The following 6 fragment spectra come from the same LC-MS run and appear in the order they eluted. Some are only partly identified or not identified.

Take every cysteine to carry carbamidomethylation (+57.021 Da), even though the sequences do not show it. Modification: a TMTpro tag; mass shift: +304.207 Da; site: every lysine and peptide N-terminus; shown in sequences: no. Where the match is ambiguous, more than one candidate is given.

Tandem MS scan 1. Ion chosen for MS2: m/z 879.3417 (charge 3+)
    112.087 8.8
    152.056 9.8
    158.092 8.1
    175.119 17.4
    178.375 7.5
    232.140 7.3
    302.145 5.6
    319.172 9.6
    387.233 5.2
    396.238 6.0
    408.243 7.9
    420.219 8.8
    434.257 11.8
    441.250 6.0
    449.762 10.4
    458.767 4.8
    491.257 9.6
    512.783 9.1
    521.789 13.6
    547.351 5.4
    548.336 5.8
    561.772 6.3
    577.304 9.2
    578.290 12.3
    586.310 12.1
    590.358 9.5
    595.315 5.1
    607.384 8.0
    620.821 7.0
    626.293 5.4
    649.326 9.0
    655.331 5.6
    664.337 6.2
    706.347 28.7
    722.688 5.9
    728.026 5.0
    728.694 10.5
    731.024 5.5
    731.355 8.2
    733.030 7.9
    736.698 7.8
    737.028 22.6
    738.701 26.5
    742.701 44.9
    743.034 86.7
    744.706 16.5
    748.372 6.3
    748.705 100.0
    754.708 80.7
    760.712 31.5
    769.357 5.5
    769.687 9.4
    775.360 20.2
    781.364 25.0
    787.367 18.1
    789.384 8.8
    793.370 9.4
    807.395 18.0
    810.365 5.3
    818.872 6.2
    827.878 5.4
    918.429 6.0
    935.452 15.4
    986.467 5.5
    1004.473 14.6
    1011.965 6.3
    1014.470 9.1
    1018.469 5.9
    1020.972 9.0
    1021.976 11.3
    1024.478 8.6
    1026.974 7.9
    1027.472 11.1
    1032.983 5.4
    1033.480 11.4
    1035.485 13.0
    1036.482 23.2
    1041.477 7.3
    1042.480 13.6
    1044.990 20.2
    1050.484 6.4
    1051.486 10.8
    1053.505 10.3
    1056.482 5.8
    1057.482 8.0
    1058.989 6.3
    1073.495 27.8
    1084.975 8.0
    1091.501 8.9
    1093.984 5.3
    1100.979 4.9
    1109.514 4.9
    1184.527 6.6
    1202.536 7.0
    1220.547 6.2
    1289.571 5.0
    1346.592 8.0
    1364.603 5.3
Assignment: ERS[+79.9663]RT[+79.9663]GS[+79.9663]ESS[+79.9663]QTGASATSGR (confidence 50%); alternatively ERS[+79.9663]RTGS[+79.9663]ES[+79.9663]S[+79.9663]QTGASATSGR (confidence 40%)
Ions assigned, assuming the first: 112.09: imm R-NH3 | 158.09: y1-NH3 | 175.12: y1 | 232.14: y2 | 302.15: y3-NH3 | 319.17: y3 | 408.24: b4-H3PO4++ | 420.22: y4 | 434.26: b1 | 491.26: y5 | 578.29: y6 | 590.36: b2 | 649.33: y7 | 706.35: y8 | 789.38: y9-H2O | 807.40: y9 | 918.43: y10-NH3 | 935.45: y10 | 1004.47: y11-H3PO4 | 1053.51: b6-H3PO4 | 1091.50: y12-H3PO4 | 1220.55: y13-H3PO4

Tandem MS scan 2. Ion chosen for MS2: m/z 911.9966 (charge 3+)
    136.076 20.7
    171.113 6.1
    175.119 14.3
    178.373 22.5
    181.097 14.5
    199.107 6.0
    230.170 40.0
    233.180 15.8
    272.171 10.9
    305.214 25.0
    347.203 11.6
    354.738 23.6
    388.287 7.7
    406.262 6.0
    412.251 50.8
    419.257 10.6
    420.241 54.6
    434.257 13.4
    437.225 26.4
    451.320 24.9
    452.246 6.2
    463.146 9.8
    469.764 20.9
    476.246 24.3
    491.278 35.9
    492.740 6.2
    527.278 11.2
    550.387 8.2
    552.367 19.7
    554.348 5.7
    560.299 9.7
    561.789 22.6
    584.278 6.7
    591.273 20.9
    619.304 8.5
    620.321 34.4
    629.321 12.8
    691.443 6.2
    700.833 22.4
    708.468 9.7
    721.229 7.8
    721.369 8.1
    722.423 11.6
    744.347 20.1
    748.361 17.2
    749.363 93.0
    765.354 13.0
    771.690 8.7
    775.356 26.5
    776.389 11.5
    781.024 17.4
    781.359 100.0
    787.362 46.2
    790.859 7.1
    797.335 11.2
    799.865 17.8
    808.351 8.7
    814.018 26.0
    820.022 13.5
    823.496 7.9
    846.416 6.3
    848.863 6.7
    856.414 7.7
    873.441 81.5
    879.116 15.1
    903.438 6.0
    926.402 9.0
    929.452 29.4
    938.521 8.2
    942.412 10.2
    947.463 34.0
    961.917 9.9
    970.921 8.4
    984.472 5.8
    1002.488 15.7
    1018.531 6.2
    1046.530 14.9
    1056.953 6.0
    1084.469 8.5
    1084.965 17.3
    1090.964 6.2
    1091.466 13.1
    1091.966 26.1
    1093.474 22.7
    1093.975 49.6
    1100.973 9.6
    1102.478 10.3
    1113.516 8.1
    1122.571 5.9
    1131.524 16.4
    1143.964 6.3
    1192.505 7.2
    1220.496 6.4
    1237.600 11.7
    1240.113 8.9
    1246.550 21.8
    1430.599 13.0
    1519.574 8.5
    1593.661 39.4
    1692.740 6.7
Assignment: DAS[+79.9663]S[+79.9663]DS[+79.9663]EYDS[+79.9663]DDDRTK (confidence 99%)
Bonds covered: 8 of 15
Order not fixed by the main ion series: S3-S10
Ions assigned: 136.08: imm Y | 305.21: whole tag | 354.74: y3++ | 412.25: y4++ | 420.24: b1 | 451.32: y1 | 469.76: y5++ | 491.28: b2 | 527.28: y6++ | 552.37: y2 | 560.30: b3-H3PO4 | 561.79: y7-H3PO4++ | 619.30: y8-H3PO4++ | 691.44: y3-NH3 | 700.83: y9-H3PO4++ | 708.47: y3 | 765.35: y10-H3PO4++ | 823.50: y4 | 938.52: y5 | 1122.57: y7-H3PO4 | 1237.60: y8-H3PO4

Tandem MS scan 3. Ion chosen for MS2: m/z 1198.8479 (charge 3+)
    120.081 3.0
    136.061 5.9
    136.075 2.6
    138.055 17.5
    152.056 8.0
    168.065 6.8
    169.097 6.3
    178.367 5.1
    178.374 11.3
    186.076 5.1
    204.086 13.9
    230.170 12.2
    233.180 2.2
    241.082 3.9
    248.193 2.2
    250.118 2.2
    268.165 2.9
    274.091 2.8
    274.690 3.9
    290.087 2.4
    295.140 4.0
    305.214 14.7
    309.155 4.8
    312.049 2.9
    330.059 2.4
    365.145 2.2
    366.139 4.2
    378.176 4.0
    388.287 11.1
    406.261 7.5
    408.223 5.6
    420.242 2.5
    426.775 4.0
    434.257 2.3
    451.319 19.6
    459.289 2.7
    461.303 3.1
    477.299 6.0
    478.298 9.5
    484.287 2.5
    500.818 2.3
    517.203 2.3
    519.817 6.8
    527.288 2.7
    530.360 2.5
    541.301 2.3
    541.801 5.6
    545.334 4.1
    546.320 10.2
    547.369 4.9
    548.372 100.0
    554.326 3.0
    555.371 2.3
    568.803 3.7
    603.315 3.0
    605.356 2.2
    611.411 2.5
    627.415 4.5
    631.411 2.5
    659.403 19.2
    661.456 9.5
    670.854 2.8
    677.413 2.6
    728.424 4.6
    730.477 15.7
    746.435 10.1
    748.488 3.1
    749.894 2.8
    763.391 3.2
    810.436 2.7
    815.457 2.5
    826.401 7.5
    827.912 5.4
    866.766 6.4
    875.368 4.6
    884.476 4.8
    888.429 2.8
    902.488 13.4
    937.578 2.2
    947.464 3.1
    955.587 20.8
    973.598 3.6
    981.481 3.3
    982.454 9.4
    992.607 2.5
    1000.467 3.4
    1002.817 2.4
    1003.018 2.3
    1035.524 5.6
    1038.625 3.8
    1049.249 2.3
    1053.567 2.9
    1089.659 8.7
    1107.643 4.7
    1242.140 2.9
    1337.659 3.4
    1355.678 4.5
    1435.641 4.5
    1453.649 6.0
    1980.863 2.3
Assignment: TASIS[+79.9663]S[+79.9663]SPSEGTPAVGSYGCT[+79.9663]PQS[+79.9663]LPK (confidence 80%)
Ions assigned: 136.08: imm Y | 169.10: int(PA) | 268.17: int(PAV) | 274.69: y2++ | 305.21: whole tag | 365.15: int(GSYG) | 406.26: b1 | 451.32: y1 | 459.29: b2-H2O | 477.30: b2 | 478.30: y6-H3PO4++ | 527.29: y6++ | 530.36: y2-H2O | 546.32: b3-H2O | 548.37: y2 | 568.80: y7-H3PO4++ | 659.40: b4-H2O | 661.46: y3 | 677.41: b4 | 730.48: y4-H3PO4 | 746.44: b5-H3PO4 | 826.40: b5-H2O | 955.59: y6-H3PO4 | 1000.47: b7-H3PO4 | 1053.57: y6 | 1980.86: b17

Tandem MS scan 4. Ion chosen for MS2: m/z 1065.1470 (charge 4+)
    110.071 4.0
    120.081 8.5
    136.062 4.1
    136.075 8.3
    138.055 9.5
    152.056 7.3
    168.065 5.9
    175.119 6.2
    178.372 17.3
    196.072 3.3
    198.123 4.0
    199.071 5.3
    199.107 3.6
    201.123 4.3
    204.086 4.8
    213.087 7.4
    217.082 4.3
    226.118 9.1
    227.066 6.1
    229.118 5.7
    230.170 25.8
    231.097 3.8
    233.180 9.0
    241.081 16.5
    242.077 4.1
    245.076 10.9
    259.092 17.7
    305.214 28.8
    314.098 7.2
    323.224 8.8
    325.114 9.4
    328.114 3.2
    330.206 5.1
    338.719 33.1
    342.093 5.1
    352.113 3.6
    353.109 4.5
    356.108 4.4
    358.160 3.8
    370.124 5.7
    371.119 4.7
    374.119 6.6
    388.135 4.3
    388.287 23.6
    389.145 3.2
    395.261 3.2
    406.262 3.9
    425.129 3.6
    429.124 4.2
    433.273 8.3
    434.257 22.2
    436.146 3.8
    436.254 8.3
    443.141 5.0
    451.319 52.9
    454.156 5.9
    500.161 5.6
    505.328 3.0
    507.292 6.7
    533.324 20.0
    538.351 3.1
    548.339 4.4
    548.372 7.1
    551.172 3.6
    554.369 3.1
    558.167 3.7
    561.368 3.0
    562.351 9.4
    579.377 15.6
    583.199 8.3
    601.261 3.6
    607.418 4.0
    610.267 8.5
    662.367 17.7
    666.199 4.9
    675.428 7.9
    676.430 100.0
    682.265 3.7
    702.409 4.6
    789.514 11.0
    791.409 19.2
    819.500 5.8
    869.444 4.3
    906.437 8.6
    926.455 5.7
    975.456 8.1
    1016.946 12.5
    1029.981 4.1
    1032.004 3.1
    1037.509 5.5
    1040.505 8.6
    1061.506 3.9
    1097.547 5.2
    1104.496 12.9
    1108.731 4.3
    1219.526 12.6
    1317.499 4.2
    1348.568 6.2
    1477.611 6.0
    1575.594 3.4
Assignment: EVEEDS[+79.9663]EDEEM[+15.9949]S[+79.9663]EDEDDS[+79.9663]S[+79.9663]GEEEVVIPQK (confidence 98%)
Bonds covered: 11 of 28
Order not fixed by the main ion series: S6-D8, M11-V25
Ions assigned: 198.12: int(PQ-CO) | 201.12: int(VE-CO) | 217.08: int(ED-CO) | 226.12: int(PQ) | 227.07: int(ED-H2O) | 229.12: int(VE) | 231.10: int(EE-CO) | 241.08: int(EE-H2O) | 245.08: int(ED) | 259.09: int(EE) | 305.21: whole tag | 330.21: y3-NH3++ | 338.72: y3++ | 356.11: int(EED-H2O) | 358.16: int(VEE) | 370.12: int(EEE-H2O) | 374.12: int(EED) | 388.14: int(EEE) | 395.26: y4++ | 406.26: a1 | 434.26: b1 | 451.32: y1 | 505.33: a2 | 533.32: b2 | 561.37: y2-H2O | 562.35: y2-NH3 | 579.38: y2 | 662.37: b3 | 676.43: y3 | 789.51: y4 | 791.41: b4 | 906.44: b5 | 975.46: b6-H3PO4 | 1104.50: b7-H3PO4 | 1219.53: b8-H3PO4 | 1317.50: b8 | 1348.57: b9-H3PO4 | 1477.61: b10-H3PO4 | 1575.59: b10

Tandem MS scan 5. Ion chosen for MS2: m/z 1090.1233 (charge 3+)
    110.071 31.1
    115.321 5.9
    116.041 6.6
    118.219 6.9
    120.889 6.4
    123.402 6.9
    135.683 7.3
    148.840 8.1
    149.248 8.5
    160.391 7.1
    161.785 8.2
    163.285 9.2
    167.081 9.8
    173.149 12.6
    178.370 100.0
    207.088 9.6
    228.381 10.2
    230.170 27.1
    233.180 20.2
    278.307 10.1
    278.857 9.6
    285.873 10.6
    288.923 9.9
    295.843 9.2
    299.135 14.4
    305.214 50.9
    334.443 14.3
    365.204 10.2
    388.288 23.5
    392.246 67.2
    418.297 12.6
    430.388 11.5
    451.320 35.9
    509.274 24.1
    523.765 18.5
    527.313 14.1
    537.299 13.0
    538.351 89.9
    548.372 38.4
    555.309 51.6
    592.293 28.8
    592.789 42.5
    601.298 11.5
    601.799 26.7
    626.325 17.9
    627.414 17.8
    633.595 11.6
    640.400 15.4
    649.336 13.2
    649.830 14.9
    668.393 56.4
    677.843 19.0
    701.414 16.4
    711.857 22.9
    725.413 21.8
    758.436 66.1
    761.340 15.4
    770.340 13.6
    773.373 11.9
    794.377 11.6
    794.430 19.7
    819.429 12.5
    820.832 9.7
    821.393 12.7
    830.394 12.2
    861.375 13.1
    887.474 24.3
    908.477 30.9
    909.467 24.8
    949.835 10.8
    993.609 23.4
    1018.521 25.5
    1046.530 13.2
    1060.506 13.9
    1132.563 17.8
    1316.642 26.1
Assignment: SYIGSNHS[+79.9663]S[+79.9663]LGSMS[+79.9663]PSNMEGYSK (confidence 20%); alternatively SYIGS[+79.9663]NHS[+79.9663]SLGSMS[+79.9663]PSNMEGYSK (confidence 15%); alternatively SYIGSNHS[+79.9663]SLGS[+79.9663]MS[+79.9663]PSNMEGYSK (confidence 10%); alternatively SYIGS[+79.9663]NHSS[+79.9663]LGSMS[+79.9663]PSNMEGYSK (confidence 10%)
Ions assigned, assuming the first: 110.07: imm H | 299.14: int(PSN) | 305.21: whole tag | 392.25: b1 | 451.32: y1 | 523.77: b7-NH3++ | 527.31: a2 | 537.30: b2-H2O | 538.35: y2 | 555.31: b2 | 601.30: y8-H2O++ | 640.40: a3 | 668.39: b3 | 701.41: y3 | 725.41: b4 | 758.44: y4 | 794.43: b5-H2O | 887.47: y5 | 908.48: b6-H2O | 909.47: b6-NH3 | 1018.52: y6 | 1046.53: b7-NH3 | 1132.56: y7 | 1316.64: y9

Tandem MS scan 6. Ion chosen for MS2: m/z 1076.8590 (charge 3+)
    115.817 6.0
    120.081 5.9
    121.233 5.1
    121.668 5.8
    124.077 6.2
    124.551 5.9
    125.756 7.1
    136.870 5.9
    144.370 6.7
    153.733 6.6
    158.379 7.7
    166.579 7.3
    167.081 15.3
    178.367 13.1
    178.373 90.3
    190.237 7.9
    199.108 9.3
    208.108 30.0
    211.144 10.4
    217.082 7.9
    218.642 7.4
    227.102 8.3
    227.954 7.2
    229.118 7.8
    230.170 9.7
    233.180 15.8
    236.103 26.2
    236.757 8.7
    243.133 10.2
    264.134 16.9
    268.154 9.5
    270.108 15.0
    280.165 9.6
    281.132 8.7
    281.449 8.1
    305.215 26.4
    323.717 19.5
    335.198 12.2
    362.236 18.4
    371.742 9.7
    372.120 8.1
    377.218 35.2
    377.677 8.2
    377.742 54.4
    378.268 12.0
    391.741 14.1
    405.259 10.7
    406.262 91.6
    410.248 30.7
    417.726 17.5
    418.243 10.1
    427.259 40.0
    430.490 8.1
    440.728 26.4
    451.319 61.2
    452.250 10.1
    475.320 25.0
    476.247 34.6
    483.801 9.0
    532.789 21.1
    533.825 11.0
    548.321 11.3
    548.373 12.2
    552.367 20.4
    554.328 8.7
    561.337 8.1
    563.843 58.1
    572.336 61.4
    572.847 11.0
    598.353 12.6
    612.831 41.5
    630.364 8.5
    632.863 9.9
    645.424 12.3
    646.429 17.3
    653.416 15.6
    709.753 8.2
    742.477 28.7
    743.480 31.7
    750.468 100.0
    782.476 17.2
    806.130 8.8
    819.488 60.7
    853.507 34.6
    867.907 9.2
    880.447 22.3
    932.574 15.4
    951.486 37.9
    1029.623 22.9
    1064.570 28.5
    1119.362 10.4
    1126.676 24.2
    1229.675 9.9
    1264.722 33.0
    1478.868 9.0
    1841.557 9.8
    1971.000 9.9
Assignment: TPS[+79.9663]PLALEDTVELSS[+79.9663]PPLS[+79.9663]PTTK (confidence 45%); alternatively TPS[+79.9663]PLALEDT[+79.9663]VELSSPPLS[+79.9663]PTTK (confidence 25%); alternatively TPS[+79.9663]PLALEDTVELS[+79.9663]SPPLS[+79.9663]PTTK (confidence 25%)
Ions assigned, assuming the first: 199.11: int(PT) | 211.14: int(PL) | 217.08: int(DT) | 229.12: int(VE) | 243.13: int(LE) | 305.22: whole tag | 378.27: a1 | 406.26: b1 | 410.25: y5-H3PO4++ | 451.32: y1 | 475.32: a2 | 552.37: y2 | 563.84: y8-H3PO4++ | 572.34: b3-H3PO4 | 612.83: y8++ | 653.42: y3 | 750.47: y4 | 782.48: b5-H3PO4 | 819.49: y5-H3PO4 | 853.51: b6-H3PO4 | 880.45: b5 | 932.57: y6-H3PO4 | 951.49: b6 | 1029.62: y7-H3PO4 | 1064.57: b7 | 1126.68: y8-H3PO4

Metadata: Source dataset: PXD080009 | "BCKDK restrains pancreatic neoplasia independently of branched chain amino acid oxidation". Sample: Mus musculus. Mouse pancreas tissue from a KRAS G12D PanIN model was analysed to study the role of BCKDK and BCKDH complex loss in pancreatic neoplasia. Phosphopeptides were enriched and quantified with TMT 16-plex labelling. Pancreas ground under liquid nitrogen, lysed with SDC, S-trap tryptic digestion, TMTpro 16-plex labelling, Fe-NTA phosphopeptide enrichment, nanoLC Orbitrap Fusion Lumos with FAIMS, DDA hrMS2. Experimental condition: material: pancreas tissue; extract: phosphopeptide enrichment (Fe-NTA). Digestion enzyme: trypsin. Acquisition details: instrument Orbitrap Fusion Lumos, fragmentation HCD.